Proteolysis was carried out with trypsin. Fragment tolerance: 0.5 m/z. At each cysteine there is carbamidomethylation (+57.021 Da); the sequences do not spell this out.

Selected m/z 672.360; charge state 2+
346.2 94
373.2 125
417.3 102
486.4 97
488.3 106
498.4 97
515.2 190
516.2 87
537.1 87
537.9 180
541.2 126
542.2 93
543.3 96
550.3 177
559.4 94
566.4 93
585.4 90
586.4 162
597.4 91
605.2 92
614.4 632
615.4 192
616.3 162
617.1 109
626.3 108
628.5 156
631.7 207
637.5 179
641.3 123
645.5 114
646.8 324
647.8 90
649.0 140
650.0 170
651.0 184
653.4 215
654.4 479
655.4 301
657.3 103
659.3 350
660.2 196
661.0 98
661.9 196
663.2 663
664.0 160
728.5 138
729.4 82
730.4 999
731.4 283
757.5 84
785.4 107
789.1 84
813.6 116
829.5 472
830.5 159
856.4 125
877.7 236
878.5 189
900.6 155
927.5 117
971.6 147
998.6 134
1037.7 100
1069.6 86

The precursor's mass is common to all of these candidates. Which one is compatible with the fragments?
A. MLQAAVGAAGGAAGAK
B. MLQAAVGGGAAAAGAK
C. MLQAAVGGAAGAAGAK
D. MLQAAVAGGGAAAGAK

Answer B: MLQAAVGGGAAAAGAK.

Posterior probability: 99%
Annotation:
* 346.2 = y4
* 373.2 = b3
* 417.3 = y5
* 486.4 = y13(2+)
* 488.3 = y6
* 498.4 = b5-NH3
* 515.2 = b5
* 516.2 = b5 M+1
* 550.3 = y14(2+)
* 559.4 = y7
* 586.4 = a6
* 597.4 = b6-NH3
* 614.4 = b6
* 615.4 = b6 M+1
* 616.3 = y8
* 653.4 = b7-H2O
* 654.4 = b7-NH3
* 663.2 = precursor-H2O(2+)
* 728.5 = b8
* 729.4 = b8 M+1
* 730.4 = y10
* 731.4 = y10 M+1
* 785.4 = b9
* 829.5 = y11
* 830.5 = y11 M+1
* 856.4 = b10
* 900.6 = y12
* 927.5 = b11
* 971.6 = y13
* 998.6 = b12
* 1069.6 = b13